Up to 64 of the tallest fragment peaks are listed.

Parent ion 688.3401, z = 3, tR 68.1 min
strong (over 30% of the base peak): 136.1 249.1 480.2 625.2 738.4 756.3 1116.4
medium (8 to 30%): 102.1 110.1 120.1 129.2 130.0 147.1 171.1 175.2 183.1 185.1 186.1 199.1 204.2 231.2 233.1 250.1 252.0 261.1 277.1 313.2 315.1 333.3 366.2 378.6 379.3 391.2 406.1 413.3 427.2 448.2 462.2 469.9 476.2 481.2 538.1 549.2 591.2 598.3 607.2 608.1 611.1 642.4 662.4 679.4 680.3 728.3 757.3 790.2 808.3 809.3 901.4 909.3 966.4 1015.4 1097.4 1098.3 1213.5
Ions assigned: 110.1 H immonium, 120.1 F immonium, 136.1 Y immonium, 147.1 y1+, 186.1 y2-H2O+, 204.2 y2+, 249.1 a2+, 277.1 b2+, 315.1 y3-H2O+, 333.3 y3+, 378.6 b6++, 406.1 b3+, 427.2 b7++, 462.2 y4-H2O+, 480.2 y4+, 481.2 y4+ M+1, 549.2 y10++, 591.2 y5-NH3+, 642.4 b5+, 679.4 y6+, 680.3 y6+ M+1, 728.3 b13++ or a6+, 738.4 b6-H2O+, 756.3 b6+, 757.3 b6+ M+1, 808.3 y7+, 809.3 y7+ M+1, 909.3 y8+, 966.4 b8+, 1097.4 y10+, 1098.3 y10+ M+1
Top candidate: YIEVHNPLSTTEAQFEGK, probability 99%
Elemental formula: C92H139N23O31
Precursor mass error: -1.1 ppm
Explained intensity: 55%
Bond coverage: 13 of 17
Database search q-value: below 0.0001
Neutral mass: 2061.998 Da
Residues the ladder does not order: Y1-I2, V4-H5, S9-T10, A13-Q14

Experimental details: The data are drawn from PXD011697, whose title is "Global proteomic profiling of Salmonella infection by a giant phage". Sample organism: Salmonella phage SPN3US. The study asks whether mass spectrometry can characterise the proteome of the giant Salmonella phage SPN3US during liquid infection of Salmonella Typhimurium. Cultures were infected with phage or mock-infected with buffer and sampled at several time points after infection. Whole-cell proteins were separated by SDS-PAGE and each lane was cut into slices for LC-MS/MS. Conditions of this sample: material: cells; medium: M9CA medium with glucose. The peptides come from proteins digested with trypsin. Acquired on Orbitrap Fusion Lumos. MS2 resolution: low (0.5 m/z tolerance).